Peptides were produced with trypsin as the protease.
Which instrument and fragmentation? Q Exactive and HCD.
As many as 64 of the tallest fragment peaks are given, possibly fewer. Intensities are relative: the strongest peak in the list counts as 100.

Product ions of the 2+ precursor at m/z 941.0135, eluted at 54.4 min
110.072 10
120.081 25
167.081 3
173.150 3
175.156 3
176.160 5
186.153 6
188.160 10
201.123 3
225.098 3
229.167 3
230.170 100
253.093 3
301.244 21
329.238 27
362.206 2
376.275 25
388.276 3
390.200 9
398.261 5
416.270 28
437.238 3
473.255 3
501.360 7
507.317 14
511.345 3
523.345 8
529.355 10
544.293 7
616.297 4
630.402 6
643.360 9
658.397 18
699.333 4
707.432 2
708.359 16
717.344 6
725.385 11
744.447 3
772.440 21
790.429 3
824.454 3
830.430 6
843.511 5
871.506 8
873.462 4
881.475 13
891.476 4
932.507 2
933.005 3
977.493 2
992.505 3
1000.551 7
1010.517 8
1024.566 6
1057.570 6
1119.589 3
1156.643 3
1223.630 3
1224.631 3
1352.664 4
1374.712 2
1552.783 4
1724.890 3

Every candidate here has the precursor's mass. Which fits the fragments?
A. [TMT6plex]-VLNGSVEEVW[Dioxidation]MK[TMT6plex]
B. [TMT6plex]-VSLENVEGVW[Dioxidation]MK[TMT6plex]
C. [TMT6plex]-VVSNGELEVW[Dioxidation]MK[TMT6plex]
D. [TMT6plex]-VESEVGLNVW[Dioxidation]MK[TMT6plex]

(B)
Matched fragment ions of the b and y series: 9 for A, 19 for B, 9 for C and 10 for D.

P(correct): 0.90
What each peak is: 201.123 int(SL), 230.170 cleaved tag, 301.244 a1, 329.238 b1, 376.275 y1, 388.276 a2, 398.261 b2-H2O, 416.270 b2, 501.360 a3, 507.317 y2, 511.345 b3-H2O, 529.355 b3, 630.402 a4, 658.397 b4, 708.359 y3-NH3, 725.385 y3, 744.447 a5, 772.440 b5, 824.454 y4, 843.511 a6, 871.506 b6, 881.475 y5, 932.507 p-NH3++, 933.005 p-NH3++ isotope, 992.505 y6-H2O, 1000.551 b7, 1010.517 y6, 1057.570 b8, 1156.643 b9, 1223.630 y8, 1224.631 y8 isotope, 1352.664 y9, 1374.712 b10, 1552.783 y11